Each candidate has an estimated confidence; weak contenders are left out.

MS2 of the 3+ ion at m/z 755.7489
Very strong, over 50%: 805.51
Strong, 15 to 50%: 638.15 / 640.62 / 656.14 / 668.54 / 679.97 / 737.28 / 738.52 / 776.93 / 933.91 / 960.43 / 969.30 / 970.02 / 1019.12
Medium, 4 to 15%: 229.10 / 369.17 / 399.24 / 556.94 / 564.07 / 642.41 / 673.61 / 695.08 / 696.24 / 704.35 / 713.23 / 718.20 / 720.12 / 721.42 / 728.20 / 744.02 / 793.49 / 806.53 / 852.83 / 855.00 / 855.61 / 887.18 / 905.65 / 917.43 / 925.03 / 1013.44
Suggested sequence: DLVAGTVGGAANLIVGHPFDTIK
Confidence: fairly high, 90%
Chemical formula: C102H165N27O31
Calculated mass: 2264.2165 Da
Mass error: +3.7 ppm
Bonds covered: 9 of 22
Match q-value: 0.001
Interpreted peaks: b2 at 229.10 | b4 at 399.24 | b6 at 556.94 | b7-H2O at 638.15 | b7 at 656.14 | b8-H2O at 695.08 | b8 at 713.23 | y6 at 720.12 | y15²⁺ at 776.93 | y16²⁺ at 805.51 | y17²⁺ at 855.00 | y18²⁺ at 905.65 | y19-H2O²⁺ at 925.03 | y19²⁺ at 933.91 | y20-H2O²⁺ at 960.43 | y20²⁺ at 969.30 | y9 at 1013.44 | y21²⁺ at 1019.12

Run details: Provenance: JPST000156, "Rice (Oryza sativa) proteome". The sample was sourced from Oryza sativa. The sample: material: undifferentiated cultured cells; extract: tryptic digest; fraction: IEF fraction 4. Proteins were cut into peptides with trypsin. Recorded on LTQ Orbitrap. Fragments were measured at unit resolution, so match them within 0.5 m/z.